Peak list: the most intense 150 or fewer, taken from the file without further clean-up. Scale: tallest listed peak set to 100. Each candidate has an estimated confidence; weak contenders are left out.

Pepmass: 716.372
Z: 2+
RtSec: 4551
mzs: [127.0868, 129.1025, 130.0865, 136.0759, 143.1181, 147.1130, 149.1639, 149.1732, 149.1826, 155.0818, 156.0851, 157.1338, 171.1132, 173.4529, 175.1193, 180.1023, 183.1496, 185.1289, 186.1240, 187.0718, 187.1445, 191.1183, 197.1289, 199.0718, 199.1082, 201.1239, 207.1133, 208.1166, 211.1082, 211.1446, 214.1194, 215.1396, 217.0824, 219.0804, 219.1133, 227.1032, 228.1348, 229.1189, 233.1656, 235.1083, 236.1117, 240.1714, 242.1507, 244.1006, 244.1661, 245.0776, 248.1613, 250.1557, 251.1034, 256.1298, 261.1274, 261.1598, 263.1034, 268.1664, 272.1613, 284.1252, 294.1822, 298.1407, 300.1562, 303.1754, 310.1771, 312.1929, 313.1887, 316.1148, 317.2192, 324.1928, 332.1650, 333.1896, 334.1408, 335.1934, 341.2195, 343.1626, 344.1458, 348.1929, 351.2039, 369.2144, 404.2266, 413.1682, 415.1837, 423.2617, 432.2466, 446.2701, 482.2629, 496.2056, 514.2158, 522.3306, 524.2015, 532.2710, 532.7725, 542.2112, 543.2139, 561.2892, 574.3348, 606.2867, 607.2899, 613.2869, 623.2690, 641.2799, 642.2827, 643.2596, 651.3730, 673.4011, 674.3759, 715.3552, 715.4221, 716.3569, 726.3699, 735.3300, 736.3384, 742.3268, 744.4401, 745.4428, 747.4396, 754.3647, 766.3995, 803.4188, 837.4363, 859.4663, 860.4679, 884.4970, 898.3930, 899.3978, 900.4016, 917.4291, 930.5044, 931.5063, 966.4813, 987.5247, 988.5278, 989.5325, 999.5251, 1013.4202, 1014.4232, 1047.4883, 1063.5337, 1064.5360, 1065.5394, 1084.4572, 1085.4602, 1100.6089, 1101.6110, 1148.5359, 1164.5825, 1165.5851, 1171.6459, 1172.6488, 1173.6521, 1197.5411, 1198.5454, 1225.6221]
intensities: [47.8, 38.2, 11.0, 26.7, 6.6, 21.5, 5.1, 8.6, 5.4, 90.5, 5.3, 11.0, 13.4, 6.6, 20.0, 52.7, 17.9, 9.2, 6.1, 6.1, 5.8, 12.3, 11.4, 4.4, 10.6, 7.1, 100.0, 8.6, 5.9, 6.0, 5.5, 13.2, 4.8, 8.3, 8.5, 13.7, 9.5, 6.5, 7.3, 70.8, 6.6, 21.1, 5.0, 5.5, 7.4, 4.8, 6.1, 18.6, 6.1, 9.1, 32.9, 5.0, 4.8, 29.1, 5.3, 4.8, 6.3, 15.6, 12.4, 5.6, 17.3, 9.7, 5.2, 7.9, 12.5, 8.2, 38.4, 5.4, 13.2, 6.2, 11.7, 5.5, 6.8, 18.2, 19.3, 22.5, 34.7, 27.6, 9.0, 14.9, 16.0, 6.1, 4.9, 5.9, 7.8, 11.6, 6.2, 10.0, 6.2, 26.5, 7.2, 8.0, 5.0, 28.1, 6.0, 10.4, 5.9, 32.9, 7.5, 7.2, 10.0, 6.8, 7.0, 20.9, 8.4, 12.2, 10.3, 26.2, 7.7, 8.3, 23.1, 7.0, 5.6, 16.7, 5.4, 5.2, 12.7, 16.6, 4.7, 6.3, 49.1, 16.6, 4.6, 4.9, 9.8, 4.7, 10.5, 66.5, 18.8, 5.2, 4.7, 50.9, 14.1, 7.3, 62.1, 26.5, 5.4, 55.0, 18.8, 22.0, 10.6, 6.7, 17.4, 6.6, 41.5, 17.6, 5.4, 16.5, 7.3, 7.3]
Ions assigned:
mz,ion
127.0868,a(2)
129.1025,y(1)-H2O
130.0865,y(1)-NH3
136.0759,Y immonium
147.1130,y(1)
155.0818,b(2)
156.0851,b(2) isotope
240.1714,a(3)
250.1557,b(3)-H2O
268.1664,b(3)
294.1822,PIT-H2O internal
298.1407,PEA internal
310.1771,y(2)
312.1929,PIT internal
316.1148,EAD internal
341.2195,a(4)
344.1458,DEV internal
351.2039,b(4)-H2O
369.2144,b(4)
413.1682,PEAD internal
415.1837,ADEV internal
423.2617,y(3)
522.3306,y(4)
532.2710,y(9)++
532.7725,y(9)++ isotope
542.2112,PEADE internal
543.2139,PEADE internal isotope
641.2799,PEADEV internal
642.2827,PEADEV internal isotope
651.3730,y(5)
766.3995,y(6)
837.4363,y(7)
966.4813,y(8)
1063.5337,y(9)
1064.5360,y(9) isotope
1065.5394,y(9) 2nd isotope
1164.5825,y(10)
1165.5851,y(10) isotope
Proposed peptide: GPITPEADEVLYK 99%
Calculated mass: 1430.7293 Da; Explained intensity: 32%; Bonds covered: 11 of 12; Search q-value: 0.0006; Observed mass: 1430.729 Da; Residues whose order the peaks leave open: G1-P2

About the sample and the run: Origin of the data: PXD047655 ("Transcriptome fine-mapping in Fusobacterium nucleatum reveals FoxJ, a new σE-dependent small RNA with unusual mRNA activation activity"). Material from Fusobacterium nucleatum subsp. nucleatum ATCC 23726 was analysed. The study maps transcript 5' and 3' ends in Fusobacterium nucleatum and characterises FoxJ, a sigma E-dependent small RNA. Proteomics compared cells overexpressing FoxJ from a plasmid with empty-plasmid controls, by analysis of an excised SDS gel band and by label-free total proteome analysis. Experimental condition: strain: ATCC 23726; material: cells; genome: NZ_CP028109.1. The protease here was trypsin. Acquired on Orbitrap Fusion with HCD.